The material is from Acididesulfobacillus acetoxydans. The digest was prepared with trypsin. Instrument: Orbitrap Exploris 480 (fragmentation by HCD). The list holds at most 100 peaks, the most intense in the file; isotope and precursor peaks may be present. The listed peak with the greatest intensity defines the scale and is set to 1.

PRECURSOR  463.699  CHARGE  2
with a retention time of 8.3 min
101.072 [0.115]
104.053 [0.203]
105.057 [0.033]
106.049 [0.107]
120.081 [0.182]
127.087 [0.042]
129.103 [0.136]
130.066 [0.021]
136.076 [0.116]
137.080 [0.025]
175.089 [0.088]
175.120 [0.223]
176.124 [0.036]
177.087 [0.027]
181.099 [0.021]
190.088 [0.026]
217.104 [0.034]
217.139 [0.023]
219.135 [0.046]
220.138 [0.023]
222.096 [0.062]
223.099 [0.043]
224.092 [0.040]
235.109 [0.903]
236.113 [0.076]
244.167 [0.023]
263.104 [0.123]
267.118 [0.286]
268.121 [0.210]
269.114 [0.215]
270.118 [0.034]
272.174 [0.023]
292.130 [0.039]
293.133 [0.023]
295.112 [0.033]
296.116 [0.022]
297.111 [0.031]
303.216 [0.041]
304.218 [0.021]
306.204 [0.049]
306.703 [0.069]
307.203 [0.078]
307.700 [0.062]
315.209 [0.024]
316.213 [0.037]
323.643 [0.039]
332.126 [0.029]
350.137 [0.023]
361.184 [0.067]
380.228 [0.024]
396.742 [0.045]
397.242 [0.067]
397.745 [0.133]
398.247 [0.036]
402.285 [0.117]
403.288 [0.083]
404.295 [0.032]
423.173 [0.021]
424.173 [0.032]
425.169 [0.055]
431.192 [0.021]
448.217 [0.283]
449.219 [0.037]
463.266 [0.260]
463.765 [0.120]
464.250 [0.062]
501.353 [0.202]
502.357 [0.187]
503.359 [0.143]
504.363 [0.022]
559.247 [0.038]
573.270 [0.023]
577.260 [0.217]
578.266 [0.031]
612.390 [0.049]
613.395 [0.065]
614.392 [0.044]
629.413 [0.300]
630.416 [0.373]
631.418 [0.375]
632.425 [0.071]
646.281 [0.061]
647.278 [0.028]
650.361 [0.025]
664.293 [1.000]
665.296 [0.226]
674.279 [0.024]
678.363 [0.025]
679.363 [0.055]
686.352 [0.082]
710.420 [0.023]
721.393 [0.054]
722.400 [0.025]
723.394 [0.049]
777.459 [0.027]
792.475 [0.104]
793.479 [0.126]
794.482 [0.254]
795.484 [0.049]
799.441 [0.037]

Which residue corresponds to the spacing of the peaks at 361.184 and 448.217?
Gap: 87.033 | Match: serine (S) | Residue mass: 87.032

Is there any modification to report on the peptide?
None.

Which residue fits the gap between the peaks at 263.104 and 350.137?
The gap equals 87.033 and corresponds to serine (S), which has a residue mass of 87.032.

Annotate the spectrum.
175.120 y_1 | 361.184 y_3 | 448.217 y_4 | 577.260 y_5 | 664.293 y_6 | 263.104 b_2 | 350.137 b_3 | 431.192 y_4-NH3 | 559.247 y_5-H2O | 646.281 y_6-H2O | 323.643 y_6-H2O++ | 332.126 b_3-H2O | 235.109 a_2 | 120.081 imm F | 176.124 y_1 isotope | 236.113 a_2 isotope | 449.219 y_4 isotope | 578.266 y_5 isotope | 665.296 y_6 isotope

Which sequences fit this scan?
DFSESGER 99%